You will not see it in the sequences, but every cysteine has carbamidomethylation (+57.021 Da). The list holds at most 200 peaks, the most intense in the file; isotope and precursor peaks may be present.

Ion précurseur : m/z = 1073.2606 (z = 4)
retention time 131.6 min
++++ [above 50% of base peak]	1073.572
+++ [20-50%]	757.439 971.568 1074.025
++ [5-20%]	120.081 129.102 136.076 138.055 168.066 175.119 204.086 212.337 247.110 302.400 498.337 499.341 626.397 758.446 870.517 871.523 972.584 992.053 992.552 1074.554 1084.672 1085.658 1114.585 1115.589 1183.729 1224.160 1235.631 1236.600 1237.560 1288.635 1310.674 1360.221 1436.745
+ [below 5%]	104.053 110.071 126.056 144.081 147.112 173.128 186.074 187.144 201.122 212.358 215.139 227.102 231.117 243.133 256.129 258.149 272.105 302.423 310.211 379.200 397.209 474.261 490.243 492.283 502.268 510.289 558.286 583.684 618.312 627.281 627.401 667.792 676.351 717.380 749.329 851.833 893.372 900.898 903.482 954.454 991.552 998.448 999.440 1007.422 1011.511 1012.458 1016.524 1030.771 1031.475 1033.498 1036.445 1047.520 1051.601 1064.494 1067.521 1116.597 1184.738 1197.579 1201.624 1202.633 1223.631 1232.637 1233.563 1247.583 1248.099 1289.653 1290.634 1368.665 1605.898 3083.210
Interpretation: EADPDDHYQSGEGTQATTDKAKDDLEMSAVITIMQPILR [60%]
Measured neutral mass: 4289.013 Da
Annotated peaks:
104.053,imm(M)
110.071,imm(H)
136.076,imm(Y)
175.119,y1
258.149,internal-SAV
498.337,y4
499.341,y4 isotope
626.397,y5
627.401,y5 isotope
757.439,y6
758.446,y6 isotope
870.517,y7
871.523,y7 isotope
971.568,y8
972.584,y8 isotope
1036.445,b29^3+
1084.672,y9
1085.658,y9 isotope
1183.729,y10
1184.738,y10 isotope
1235.631,y22-H2O^2+
1436.745,y26-NH3^2+

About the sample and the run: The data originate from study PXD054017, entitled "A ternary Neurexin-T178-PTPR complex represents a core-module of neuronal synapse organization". The study covers Mus musculus and Rattus norvegicus. Recorded for this sample: material: brain membrane fraction; treatment: none (input membranes); method: Q Exactive HF-X, HCD top25. The proteins had been digested by trypsin. Fragmentation mode: HCD.